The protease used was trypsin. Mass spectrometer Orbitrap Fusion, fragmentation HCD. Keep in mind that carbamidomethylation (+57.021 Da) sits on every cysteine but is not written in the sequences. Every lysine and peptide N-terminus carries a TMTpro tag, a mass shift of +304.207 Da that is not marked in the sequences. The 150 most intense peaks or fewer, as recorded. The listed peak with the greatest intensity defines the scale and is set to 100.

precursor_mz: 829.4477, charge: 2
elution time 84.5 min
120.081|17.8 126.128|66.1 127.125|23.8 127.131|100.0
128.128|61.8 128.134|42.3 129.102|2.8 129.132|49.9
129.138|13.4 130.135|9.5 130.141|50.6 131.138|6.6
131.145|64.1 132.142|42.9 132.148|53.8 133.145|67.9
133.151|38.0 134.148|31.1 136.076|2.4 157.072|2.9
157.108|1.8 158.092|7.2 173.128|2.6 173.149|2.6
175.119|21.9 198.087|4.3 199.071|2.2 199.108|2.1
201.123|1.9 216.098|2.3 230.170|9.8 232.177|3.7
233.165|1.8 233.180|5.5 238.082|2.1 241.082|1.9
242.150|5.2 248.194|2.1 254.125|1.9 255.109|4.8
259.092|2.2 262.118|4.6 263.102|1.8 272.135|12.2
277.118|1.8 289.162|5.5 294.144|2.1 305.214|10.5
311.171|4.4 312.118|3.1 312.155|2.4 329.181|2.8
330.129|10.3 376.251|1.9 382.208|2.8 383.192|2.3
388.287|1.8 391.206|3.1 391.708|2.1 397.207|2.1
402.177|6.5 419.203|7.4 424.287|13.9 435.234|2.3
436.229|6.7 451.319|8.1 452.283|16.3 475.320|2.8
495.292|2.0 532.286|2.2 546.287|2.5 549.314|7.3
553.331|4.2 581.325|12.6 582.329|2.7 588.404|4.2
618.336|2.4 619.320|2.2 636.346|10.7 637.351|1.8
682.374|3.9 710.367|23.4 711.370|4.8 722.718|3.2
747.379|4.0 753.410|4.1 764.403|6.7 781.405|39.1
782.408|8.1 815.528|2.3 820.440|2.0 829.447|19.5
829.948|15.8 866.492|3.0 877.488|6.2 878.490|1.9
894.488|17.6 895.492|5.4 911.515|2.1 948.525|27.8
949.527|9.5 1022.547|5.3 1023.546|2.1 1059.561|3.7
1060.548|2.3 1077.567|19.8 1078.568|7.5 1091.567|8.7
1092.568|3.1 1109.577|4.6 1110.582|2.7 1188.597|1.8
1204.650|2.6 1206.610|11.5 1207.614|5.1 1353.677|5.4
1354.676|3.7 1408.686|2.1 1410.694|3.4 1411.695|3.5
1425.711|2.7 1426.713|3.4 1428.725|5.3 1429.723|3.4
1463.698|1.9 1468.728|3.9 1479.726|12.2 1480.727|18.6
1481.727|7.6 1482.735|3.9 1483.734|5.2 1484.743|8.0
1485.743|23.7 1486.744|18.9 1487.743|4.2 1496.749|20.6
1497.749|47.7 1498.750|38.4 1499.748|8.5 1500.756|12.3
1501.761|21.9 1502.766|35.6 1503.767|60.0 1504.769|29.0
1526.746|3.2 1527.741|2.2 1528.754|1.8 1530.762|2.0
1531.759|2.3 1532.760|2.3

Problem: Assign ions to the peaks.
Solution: 175.119 [y1], 289.162 [y2], 436.229 [y3], 549.314 [y4], 636.346 [y5], 764.403 [y6], 877.488 [y7], 948.525 [y8], 1077.567 [y9], 1206.610 [y10], 452.283 [b1], 581.325 [b2], 710.367 [b3], 781.405 [b4], 894.488 [b5], 1022.547 [b6], 1109.577 [b7], 157.108 [y1-H2O], 158.092 [y1-NH3], 272.135 [y2-NH3], 419.203 [y3-NH3], 532.286 [y4-NH3], 618.336 [y5-H2O], 619.320 [y5-NH3], 747.379 [y6-NH3], 1059.561 [y9-H2O], 1060.548 [y9-NH3], 1188.597 [y10-H2O], 1091.567 [b7-H2O], 1204.650 [b8-H2O], 424.287 [a1], 553.331 [a2], 682.374 [a3], 753.410 [a4], 866.492 [a5], 820.440 [precursor-H2O++], 829.447 [precursor++], 173.128 [internal SI-CO], 198.087 [internal QS-H2O], 201.123 [internal SI], 216.098 [internal QS], 241.082 [internal EE-H2O], 242.150 [internal LQ], 259.092 [internal EE], 262.118 [internal FN], 311.171 [internal LQS-H2O], 312.118 [internal EEA-H2O], 329.181 [internal LQS], 330.129 [internal EEA], 120.081 [F immonium], 305.214 [tag ion], 126.128 [reporter], 127.125 [reporter], 127.131 [reporter], 128.128 [reporter], 128.134 [reporter], 129.132 [reporter], 129.138 [reporter], 130.135 [reporter], 130.141 [reporter], 131.138 [reporter], 131.145 [reporter], 132.142 [reporter], 132.148 [reporter], 133.145 [reporter], 133.151 [reporter], 134.148 [reporter], 582.329 [b2 isotope], 637.351 [y5 isotope], 711.370 [b3 isotope], 782.408 [b4 isotope], 829.948 [precursor++ isotope], 878.490 [y7 isotope], 895.492 [b5 isotope], 949.527 [y8 isotope], 1023.546 [b6 isotope], 1078.568 [y9 isotope], 1092.568 [b7-H2O isotope], 1110.582 [b7 isotope], 1207.614 [y10 isotope]

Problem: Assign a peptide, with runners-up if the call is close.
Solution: FEEALQSIFNR
Match confidence: 99%

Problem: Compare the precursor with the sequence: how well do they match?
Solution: +0.7 ppm, based on a calculated m/z of 829.4471.